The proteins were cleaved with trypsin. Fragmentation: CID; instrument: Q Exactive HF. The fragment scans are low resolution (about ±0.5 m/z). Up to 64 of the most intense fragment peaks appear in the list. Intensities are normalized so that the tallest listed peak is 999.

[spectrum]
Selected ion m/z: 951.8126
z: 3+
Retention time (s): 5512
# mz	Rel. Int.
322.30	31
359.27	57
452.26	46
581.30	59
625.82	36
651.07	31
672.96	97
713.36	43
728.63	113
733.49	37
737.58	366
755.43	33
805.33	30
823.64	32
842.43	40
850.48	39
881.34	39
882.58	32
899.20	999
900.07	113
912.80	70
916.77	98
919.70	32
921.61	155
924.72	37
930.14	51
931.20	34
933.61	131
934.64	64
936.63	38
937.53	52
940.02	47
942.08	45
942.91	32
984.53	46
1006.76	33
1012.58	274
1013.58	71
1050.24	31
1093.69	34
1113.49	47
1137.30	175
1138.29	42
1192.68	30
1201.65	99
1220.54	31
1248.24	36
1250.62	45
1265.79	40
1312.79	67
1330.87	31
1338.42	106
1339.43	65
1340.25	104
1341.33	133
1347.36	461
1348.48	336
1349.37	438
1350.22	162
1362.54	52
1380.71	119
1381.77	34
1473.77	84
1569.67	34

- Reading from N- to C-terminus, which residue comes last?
  Residue: arginine (R).

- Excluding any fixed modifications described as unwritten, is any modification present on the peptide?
  Yes, the peptide has a TMTpro tag on the N-terminus.

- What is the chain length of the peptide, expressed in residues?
  It contains 24 residues.

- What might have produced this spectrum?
  1. (tmtpro)-FESSSGLPGVDETLSQGQSQRPSR	0.99

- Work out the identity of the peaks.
  322.30 y(5)(2+), 359.27 y(3), 452.26 b(1), 581.30 b(2), 672.96 y(12)(2+), 713.36 y(6)-NH3, 728.63 y(13)-H2O(2+), 737.58 y(13)(2+), 842.43 b(5), 899.20 b(6), 900.07 b(6) 13C, 921.61 y(17)(2+), 1006.76 y(19)(2+), 1012.58 b(7), 1013.58 b(7) 13C, 1050.24 y(20)(2+), 1093.69 y(21)(2+), 1113.49 y(10)-NH3, 1137.30 y(22)(2+), 1201.65 y(23)(2+), 1248.24 b(21)(2+), 1265.79 b(10), 1340.25 b(23)(2+), 1380.71 b(11), 1381.77 b(11) 13C, 1473.77 y(13)

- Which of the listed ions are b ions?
  b1, b2, b5, b6, b7, b10, b11, b21 and b23.